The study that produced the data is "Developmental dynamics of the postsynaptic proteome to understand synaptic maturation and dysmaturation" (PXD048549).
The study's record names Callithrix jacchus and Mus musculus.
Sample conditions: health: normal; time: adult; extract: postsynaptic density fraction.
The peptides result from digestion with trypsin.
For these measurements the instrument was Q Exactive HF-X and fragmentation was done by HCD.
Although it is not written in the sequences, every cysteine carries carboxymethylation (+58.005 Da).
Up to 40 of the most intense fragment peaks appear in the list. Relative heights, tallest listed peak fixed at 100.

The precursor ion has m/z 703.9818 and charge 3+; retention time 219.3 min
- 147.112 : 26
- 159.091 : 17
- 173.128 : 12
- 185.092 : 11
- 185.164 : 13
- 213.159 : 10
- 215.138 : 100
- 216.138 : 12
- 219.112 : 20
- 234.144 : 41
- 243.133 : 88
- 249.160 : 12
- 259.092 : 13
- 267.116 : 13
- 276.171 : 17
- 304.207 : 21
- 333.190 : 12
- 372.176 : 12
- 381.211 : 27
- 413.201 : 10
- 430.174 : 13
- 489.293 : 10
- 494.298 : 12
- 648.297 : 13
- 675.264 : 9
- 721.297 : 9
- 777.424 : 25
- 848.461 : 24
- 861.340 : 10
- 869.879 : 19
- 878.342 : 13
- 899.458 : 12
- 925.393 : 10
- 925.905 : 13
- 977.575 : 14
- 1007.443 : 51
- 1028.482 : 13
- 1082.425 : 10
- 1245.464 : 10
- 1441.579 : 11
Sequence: IEEPSIDCHEFEELFSK
P(correct): 99%
Mods: only the fixed ones
Molecular formula: C93H136N20O34S
Calculated monoisotopic mass: 2108.9249 Da
Share of listed intensity explained: 57%
Bond coverage: 9 of 16
Fragment assignments: 147.112 = y(1); 234.144 = y(2); 381.211 = y(3); 494.298 = y(4); 899.458 = y(7); 1028.482 = y(8); 1441.579 = y(11); 721.297 = y(11)++; 869.879 = y(14)++; 243.133 = b(2); 372.176 = b(3); 1082.425 = b(9); 216.138 = y(2)-H2O; 925.393 = y(15)-H2O++; 925.905 = y(15)-NH3++; 215.138 = a(2); 185.092 = internal PS; 259.092 = internal EE; 413.201 = internal PSID